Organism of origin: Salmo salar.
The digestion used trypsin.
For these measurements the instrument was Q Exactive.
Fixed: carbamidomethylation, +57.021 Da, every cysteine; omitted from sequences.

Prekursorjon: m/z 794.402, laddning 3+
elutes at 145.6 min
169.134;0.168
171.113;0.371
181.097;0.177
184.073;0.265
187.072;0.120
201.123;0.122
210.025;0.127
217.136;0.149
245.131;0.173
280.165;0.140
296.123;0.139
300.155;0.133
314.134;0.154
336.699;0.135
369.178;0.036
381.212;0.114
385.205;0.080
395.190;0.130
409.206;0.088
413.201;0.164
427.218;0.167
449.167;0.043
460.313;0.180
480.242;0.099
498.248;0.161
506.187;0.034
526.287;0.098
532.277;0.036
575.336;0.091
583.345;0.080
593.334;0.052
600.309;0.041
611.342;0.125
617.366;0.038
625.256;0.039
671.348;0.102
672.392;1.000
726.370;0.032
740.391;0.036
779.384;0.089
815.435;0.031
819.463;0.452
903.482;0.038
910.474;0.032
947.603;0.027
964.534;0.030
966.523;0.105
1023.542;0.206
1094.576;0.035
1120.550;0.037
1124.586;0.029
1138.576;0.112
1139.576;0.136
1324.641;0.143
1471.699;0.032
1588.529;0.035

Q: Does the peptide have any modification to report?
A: Yes, the peptide bears deamidation on N13.

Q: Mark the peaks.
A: y6 672.392, y7 819.463, b2 171.113, y9 1023.542, y4 460.313, int(EPTV) 427.218, int(PDTV) 413.201, b5 498.248, int(PDT) 314.134, y12 1324.641, int(PDT-H2O) 296.123, y10 iso1 1139.576, y6(2+) 336.699, b3 300.155, int(PTVEAL) 611.342, int(TV) 201.123, int(GE) 187.072, y10 1138.576, y8 966.523, b5-H2O 480.242, int(PDTVL) 526.287, y5 575.336, b8-H2O 779.384, int(FGEN[Deamidated]) 449.167, y10-H2O 1120.550, b7 726.370, b9 910.474, y13 1471.699

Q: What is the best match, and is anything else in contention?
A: GLEPTVEALFGEN[Deamidated]GFFPDTVLK
Estimated confidence: very high
Other contenders: none close

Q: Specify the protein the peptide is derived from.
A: Apolipoprotein B-100 (LOC123723740, A0A1S3M8S7), residues 667 to 688 (not unique: other genes encoding it, 1).